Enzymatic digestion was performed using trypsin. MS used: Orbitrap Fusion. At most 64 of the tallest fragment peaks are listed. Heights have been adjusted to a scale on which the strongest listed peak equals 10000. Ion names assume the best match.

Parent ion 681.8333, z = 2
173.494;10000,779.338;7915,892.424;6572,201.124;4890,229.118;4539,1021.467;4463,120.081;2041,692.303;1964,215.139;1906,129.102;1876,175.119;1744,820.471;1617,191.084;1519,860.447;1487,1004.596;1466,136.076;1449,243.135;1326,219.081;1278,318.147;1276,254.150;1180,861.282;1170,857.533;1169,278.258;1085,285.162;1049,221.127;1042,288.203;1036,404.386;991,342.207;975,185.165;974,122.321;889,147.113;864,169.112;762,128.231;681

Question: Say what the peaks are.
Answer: y(1) +R (175.119), y(2) +L (288.203), y(5) +C(cm)NE (692.303), y(6) +S (779.338), y(7) +L (892.424), y(8) +E (1021.467), b(2) +DL (229.118), b(3) +L (342.207), a(2) (201.124), int(LE-28) (215.139), int(LE) (243.135)

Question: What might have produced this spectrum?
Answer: DLLELSC(cm)NELR
Assignment confidence: 99%

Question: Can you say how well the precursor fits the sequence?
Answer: Since the calculated m/z is 681.8321, the error works out to +1.7 ppm.

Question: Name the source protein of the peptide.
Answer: Cytospin-B (SPECC1, Q5M775), residues 592 to 602.

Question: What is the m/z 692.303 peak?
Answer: The peak at m/z 692.303 is y(5): the last 5 residues (CNELR), charge 1+.